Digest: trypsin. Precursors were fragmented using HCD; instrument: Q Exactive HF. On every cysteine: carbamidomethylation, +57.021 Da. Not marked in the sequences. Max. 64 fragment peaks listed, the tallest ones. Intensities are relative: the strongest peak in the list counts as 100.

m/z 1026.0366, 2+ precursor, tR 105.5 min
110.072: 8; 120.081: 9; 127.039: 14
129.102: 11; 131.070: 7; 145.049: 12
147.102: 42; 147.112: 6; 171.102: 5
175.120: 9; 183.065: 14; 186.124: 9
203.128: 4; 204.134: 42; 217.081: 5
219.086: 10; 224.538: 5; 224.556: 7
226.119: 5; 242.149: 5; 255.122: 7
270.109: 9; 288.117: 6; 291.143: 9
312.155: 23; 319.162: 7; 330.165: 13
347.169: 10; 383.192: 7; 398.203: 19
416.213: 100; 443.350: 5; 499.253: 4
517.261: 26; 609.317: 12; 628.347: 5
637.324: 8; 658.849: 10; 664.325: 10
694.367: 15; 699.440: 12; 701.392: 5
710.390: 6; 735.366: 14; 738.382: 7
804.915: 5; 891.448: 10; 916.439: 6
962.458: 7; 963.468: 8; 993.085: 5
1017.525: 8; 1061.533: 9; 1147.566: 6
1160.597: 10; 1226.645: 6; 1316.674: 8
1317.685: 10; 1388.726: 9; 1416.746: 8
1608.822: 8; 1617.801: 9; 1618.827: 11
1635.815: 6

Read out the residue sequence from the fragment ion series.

For the precursor at m/z 1026.0366 in charge state 2+, the neutral mass is 2050.059 Da.

Series: y; read from: C-terminus; start: water plus a proton (19.018):
y1 147.112: +128.094 = K
y2 204.134: +57.022 = G
y3 319.162: +115.028 = D
y4 416.213: +97.051 = P
y5 517.261: +101.048 = T
y6 664.325: +147.064 = F
y7 735.366: +71.041 = A
y? 891.448: +156.082 = tentatively R, or G + V, order unknown
y? 1226.645: +335.197 = unidentified residues
y? 1608.822: +382.177 = unidentified residues
The last y ion falls 442.24 short of MH+, which corresponds to unidentified residues

Start at 1.007 (a proton) and follow the b series from the N-terminus:
b2 217.081: +216.074 = tentatively D + T, or E + S, order unknown
b3 330.165: +113.084 = L/I
b? 637.324: +307.159 = unidentified residues
b? 738.382: +101.058 = T
b? 962.458: +224.076 = tentatively H + S, order unknown
b? 1061.533: +99.075 = V
b? 1160.597: +99.064 = V
b? 1316.674: +156.077 = tentatively G + V, order unknown

Across the two ladders, b 330.165 to the complement of y 1608.822: 113.09 = L/I
Across the two ladders, b 637.324 to the complement of y 1608.822: 194.07 = tentatively G + H, order unknown
Across the two ladders, b 738.382 to the complement of y 1226.645: 87.05 = S
Across the two ladders, b 962.458 to the complement of y 1226.645: 137.03 = H

What the steps support is <216.074>LL<194.07>TSHVV<156.077>AFTPDGK; they leave the rest open. Any L could be I.

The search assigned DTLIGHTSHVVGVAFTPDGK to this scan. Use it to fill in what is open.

DT accounts for the 216.074 gap (calc. 216.075).
GH accounts for the 194.07 gap (calc. 194.080).
GV accounts for the 156.077 gap (calc. 156.090).
Peptide mass: 2050.048 Da (calculated).

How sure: 99%
Peak assignments: immonium H at 110.072; immonium F at 120.081; y1-18 at 129.102; y1 at 147.112; y2-18 at 186.124; y2 at 204.134; b2 at 217.081; internal PDG at 270.109; b3-18 at 312.155; y3 at 319.162; b3 at 330.165; y4-18 at 398.203; y4 at 416.213; y5-18 at 499.253; y5 at 517.261; b12(2+) at 609.317; b6 at 637.324; b13(2+) at 658.849; y6 at 664.325; b14(2+) at 694.367; y7 at 735.366; b7 at 738.382; y16(2+) at 804.915; y9 at 891.448; b9 at 962.458; b9 13C at 963.468; precursor-17(2+) at 1017.525; b10 at 1061.533; b11 at 1160.597; y12 at 1226.645; b13 at 1316.674; b13 13C at 1317.685; y16 at 1608.822